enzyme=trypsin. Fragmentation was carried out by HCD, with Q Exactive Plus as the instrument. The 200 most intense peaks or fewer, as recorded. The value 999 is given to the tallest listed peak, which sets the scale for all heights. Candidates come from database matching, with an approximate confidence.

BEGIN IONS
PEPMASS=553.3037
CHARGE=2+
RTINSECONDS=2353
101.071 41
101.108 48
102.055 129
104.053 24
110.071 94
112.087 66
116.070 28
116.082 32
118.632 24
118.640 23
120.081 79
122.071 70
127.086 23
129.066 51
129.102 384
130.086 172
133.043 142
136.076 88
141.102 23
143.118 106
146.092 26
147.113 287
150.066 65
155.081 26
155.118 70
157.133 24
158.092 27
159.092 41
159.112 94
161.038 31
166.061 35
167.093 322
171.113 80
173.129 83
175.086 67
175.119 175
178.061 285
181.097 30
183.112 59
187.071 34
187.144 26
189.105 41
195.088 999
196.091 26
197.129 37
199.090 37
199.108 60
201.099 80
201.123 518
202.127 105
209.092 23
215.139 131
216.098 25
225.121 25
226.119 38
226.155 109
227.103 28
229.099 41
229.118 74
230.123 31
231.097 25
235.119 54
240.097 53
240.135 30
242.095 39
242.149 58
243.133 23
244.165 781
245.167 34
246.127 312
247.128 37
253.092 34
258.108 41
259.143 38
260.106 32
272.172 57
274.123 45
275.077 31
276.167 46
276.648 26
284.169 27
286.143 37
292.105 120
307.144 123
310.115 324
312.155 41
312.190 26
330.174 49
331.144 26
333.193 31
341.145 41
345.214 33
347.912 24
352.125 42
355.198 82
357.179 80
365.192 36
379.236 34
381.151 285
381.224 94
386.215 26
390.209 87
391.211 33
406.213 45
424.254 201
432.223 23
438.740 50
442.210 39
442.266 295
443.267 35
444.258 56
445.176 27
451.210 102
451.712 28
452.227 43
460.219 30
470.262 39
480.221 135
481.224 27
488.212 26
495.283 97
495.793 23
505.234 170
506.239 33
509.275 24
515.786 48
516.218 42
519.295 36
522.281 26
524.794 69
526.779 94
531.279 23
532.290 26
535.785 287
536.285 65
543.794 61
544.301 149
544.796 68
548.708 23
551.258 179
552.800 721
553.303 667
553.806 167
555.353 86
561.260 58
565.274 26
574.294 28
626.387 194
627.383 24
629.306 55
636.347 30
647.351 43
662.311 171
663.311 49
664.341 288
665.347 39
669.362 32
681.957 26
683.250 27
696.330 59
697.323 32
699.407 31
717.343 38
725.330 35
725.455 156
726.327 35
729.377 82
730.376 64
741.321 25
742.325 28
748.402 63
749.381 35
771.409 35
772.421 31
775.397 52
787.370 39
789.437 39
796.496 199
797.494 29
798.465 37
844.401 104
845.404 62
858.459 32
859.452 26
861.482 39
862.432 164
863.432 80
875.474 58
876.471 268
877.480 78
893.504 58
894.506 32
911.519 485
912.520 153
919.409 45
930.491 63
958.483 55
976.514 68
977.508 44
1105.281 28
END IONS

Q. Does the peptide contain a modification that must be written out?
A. No.

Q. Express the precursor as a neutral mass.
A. It is 1104.593 Da, since (m/z − 1.00728) × 2 gives that value.

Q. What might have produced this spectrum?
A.
* GHDAVALPTPK - 99%

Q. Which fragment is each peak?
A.
195.088,b2+
244.165,y2+
553.303,prec++
911.519,y9+
129.102,y1-H2O+
310.115,b3+
167.093,a2+
442.266,y4+
664.341,b7+
147.113,y1+
381.151,b4+
424.254,y4-H2O+
796.496,y8+
626.387,y6+
551.258,b6+
130.086,y1-NH3+
553.806,prec++ 13C
725.455,y7+
912.520,y9+ 13C
544.301,prec-H2O++
480.221,b5+
292.105,b3-H2O+
226.155,y2-H2O+
143.118,int AV-CO
110.071,imm. H
555.353,y5+
357.179,int DAVA
171.113,int AV
524.794,y10++
199.108,int PT
893.504,y9-H2O+
242.149,int AVA
515.786,y10-H2O++
101.108,imm. K
452.227,a5+
665.347,b7+ 13C
443.267,y4+ 13C
253.092,int HD
245.167,y2+ 13C
187.071,int DA
345.214,y3+
894.506,y9-H2O+ 13C
636.347,a7+
181.097,int PT-H2O
797.494,y8+ 13C
481.224,b5+ 13C
312.190,int LPT
196.091,b2+ 13C
Probably co-isolated: KDLTQIVC[Carbamidomethyl]K (2+), giving y2+ 307.144, y3+ 406.213, y4+ 519.295, y5+ 647.351, b6+ 699.407, y6+ 748.402, y7+ 861.482, y8+ 976.514